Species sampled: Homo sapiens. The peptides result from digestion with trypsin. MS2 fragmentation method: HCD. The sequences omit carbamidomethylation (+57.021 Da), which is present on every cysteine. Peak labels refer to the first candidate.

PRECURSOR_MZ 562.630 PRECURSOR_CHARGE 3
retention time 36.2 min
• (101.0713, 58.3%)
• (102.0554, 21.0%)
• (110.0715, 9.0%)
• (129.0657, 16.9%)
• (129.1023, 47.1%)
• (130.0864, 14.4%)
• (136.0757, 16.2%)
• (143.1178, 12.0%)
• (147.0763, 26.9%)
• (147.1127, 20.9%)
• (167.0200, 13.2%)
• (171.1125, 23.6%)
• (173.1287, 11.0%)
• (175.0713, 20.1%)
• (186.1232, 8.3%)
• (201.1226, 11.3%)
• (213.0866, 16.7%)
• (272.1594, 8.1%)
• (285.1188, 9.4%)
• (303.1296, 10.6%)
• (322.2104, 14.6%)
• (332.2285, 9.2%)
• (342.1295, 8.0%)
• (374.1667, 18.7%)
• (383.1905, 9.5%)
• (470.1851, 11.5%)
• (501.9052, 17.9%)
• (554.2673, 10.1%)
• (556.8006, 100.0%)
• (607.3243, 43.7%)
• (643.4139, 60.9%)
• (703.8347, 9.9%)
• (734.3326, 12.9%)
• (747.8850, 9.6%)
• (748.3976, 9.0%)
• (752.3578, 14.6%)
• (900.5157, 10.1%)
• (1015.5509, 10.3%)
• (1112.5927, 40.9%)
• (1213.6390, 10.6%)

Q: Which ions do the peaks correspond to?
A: 147.1127 y1 | 332.2285 y3 | 643.4139 y6 | 322.2104 y6²⁺ | 900.5157 y8 | 1112.5927 y10 | 556.8006 y10²⁺ | 1213.6390 y11 | 607.3243 y11²⁺ | 175.0713 b2 | 303.1296 b3 | 374.1667 b4 | 129.1023 y1-H2O | 130.0864 y1-NH3 | 285.1188 b3-H2O | 147.0763 a2 | 143.1178 internal AV-CO | 171.1125 internal AV | 173.1287 internal VT-CO | 186.1232 internal GK | 201.1226 internal VT | 213.0866 internal PD | 272.1594 internal AVT | 342.1295 internal PDE | 470.1851 internal PDEQ | 101.0713 immonium Q | 102.0554 immonium E

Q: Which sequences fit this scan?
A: SSQAVTPDEQPTLGKK [99%]

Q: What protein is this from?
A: Ermin (ERMN, Q8TAM6), residues 232 to 247.

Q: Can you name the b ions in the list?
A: b2, b3 and b4.

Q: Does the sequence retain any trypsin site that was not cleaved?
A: Count: 1. Location: after K15.

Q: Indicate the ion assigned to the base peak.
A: The annotation at m/z 556.8006 is y10²⁺, which stands for the last 10 residues (PDEQPTLGKK), charge 2+.